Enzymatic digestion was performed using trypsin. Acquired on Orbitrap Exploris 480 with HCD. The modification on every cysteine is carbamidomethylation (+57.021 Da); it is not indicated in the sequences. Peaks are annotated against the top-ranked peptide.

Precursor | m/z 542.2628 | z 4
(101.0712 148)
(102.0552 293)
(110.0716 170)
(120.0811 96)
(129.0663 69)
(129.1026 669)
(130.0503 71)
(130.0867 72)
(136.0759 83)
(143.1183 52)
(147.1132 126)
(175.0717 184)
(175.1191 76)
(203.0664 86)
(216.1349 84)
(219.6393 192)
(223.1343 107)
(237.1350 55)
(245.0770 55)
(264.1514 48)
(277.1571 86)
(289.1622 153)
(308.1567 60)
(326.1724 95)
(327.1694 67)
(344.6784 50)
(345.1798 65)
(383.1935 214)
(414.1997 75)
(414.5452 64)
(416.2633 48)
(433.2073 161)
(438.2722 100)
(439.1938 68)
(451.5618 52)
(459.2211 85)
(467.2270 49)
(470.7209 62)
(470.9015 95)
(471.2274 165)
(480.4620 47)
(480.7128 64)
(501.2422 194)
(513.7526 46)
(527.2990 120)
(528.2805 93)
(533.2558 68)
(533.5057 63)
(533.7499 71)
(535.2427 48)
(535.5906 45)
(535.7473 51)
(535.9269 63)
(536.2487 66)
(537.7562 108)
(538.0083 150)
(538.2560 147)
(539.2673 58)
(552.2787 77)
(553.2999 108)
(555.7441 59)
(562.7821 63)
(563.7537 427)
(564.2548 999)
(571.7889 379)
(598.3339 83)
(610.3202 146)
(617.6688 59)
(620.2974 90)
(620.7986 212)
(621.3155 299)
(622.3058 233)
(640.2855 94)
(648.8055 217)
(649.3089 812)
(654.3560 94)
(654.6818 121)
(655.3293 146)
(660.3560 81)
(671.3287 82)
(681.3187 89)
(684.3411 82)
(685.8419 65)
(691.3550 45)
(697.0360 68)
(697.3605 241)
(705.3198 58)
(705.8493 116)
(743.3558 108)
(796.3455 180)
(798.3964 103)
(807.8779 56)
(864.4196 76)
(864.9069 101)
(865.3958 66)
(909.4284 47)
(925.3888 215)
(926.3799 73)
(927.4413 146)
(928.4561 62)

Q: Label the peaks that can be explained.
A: y1 +K = 147.11; y3 +YK = 438.27; y3(2+) = 219.64; y4 +D = 553.30; y4(2+) = 277.16; y5 +G = 610.32; y6 +S = 697.36; y7 +T = 798.40; y8 +E = 927.44; y9(2+) +K = 528.28; y10(2+) +S = 571.79; y11(2+) +V = 621.32; y11(3+) = 414.55; y12(2+) +E = 685.84; y13(2+) +D = 743.36; y14(2+) +E = 807.88; y15(2+) +L = 864.42; y16(3+) +H = 622.31; y17(3+) +V = 655.33; y18(3+) +S = 684.34; b2 +N[+0.9840]S = 203.07; b4 +VH = 439.19; b5 +L = 552.28; b6 +E = 681.32; b7 +D = 796.35; b8 +E = 925.39; b11(2+) +VSK = 620.30; y1-H2O = 129.10; y1-NH3 = 130.09; y8-H2O = 909.43; y10-H2O(2+) = 562.78; b5-NH3 = 535.24; a2 = 175.07; precursor-H2O(4+) = 537.76; precursor-NH3(4+) = 538.01; internal-SKE-H2O = 327.17; internal-SKE = 345.18; immonium E = 102.06; immonium H = 110.07; immonium Y = 136.08; precursor-NH3(4+) 13C = 538.26

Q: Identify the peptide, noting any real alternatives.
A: N[+0.9840]SVHLEDEVSKETSGDYKK
ID confidence: probable

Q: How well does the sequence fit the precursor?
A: The error is +4.5 ppm, given a calculated m/z of 542.2604.